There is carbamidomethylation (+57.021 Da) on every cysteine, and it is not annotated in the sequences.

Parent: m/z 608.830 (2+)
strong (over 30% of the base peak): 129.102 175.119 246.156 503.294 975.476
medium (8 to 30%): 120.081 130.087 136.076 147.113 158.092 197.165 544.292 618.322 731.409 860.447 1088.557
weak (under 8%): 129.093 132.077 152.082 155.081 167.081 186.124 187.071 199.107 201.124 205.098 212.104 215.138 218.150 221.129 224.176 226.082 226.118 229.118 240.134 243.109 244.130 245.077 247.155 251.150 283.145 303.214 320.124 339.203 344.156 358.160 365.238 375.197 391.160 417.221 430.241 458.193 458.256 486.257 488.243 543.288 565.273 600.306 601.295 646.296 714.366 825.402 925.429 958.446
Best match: KLDEIDKEAR
Estimated confidence: 0.99
Not ruled out: nothing close
Elemental formula: C51H89N15O19; Cleavages seen: 9 of 9; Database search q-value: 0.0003; Organism: Treponema denticola; Observed mass: 1215.645 Da
Annotated peaks:
  158.092 y1-NH3
  175.119 y1
  201.124 internal LD-CO
  224.176 b2-H2O
  229.118 internal LD
  244.130 internal DK
  245.077 internal DE
  246.156 y2
  339.203 b3-H2O
  358.160 internal LDE
  375.197 y3
  486.257 b4
  488.243 y8^2
  503.294 y4
  601.295 y5-NH3
  618.322 y5
  714.366 b6
  731.409 y6
  860.447 y7
  958.446 y8-NH3
  975.476 y8
  1088.557 y9

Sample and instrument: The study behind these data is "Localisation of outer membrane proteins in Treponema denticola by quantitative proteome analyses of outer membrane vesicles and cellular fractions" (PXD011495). The sample was sourced from Treponema denticola ATCC 35405. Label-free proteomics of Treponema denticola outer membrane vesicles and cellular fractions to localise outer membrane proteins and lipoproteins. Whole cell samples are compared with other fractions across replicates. The digestion used trypsin. The mass spectrometer used was Q Exactive, with HCD as the fragmentation method.